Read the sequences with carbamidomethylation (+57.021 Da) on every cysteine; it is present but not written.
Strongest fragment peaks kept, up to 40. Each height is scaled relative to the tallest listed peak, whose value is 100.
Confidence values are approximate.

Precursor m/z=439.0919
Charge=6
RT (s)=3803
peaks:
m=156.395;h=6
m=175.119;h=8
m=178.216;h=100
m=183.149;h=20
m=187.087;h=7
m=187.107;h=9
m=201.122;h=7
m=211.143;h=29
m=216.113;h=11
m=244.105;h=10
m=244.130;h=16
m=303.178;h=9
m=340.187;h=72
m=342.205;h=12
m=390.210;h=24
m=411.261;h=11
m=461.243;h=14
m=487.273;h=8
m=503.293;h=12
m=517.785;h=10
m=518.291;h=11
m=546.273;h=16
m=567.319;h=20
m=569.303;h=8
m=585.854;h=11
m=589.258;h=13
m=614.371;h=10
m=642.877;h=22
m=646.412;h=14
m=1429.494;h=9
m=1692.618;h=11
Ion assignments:
| m/z | ion |
|---|---|
| 201.122 | a(2) |
| 340.187 | b(3)-NH3 |
| 461.243 | b(8)^2+ |
| 487.273 | b(14)^3+ |
| 517.785 | b(9)^2+ |
| 518.291 | b(9)^2+ 13C |
| 567.319 | b(10)^2+ |
| 585.854 | y(9)^2+ |
| 614.371 | y(10)^2+ |
| 642.877 | y(11)^2+ |
Top candidate: LDKAQIHDLVLVGGSTRIPK(+114.04)VQK
Match probability: 70%
Runners-up: LDKAQIHDLVLVGGSTRIPKVQK(+114.04), 15%
From protein: Heat shock 70 kDa protein 1A (HSPA1A, P0DMV8) | Observed mass: 2628.508 Da

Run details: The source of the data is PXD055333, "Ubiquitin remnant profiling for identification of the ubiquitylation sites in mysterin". The sample was prepared from Homo sapiens. The sample: strain: HEK293T; material: cells; genotype: mysterin wild type overexpression; extract: K-ε-GG ubiquitin remnant peptide enrichment. Proteolytic enzyme: trypsin. Measured on Orbitrap Fusion Lumos (HCD).